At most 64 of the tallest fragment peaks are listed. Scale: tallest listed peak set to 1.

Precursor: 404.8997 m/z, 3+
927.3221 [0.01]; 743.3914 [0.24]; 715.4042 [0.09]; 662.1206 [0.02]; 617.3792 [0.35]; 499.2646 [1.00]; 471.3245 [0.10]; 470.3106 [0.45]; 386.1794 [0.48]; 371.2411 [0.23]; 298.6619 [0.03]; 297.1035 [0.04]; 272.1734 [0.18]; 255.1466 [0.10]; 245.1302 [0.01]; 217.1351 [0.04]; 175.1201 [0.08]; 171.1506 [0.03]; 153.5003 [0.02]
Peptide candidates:
1) (+57.02)-RGDLPFVVPR (confidence 70%)
Interpreted peaks:
- y1, 175.1201
- y2, 272.1734
- y3, 371.2411
- y4, 470.3106
- y5, 617.3792
- b3, 386.1794
- b4, 499.2646
- b5²⁺, 298.6619
- b6, 743.3914
- y2-NH3, 255.1466
- int. PF-CO, 217.1351
- int. PF, 245.1302

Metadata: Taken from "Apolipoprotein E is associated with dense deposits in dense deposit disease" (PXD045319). Sampled organism(s): Homo sapiens. The digest was prepared with trypsin.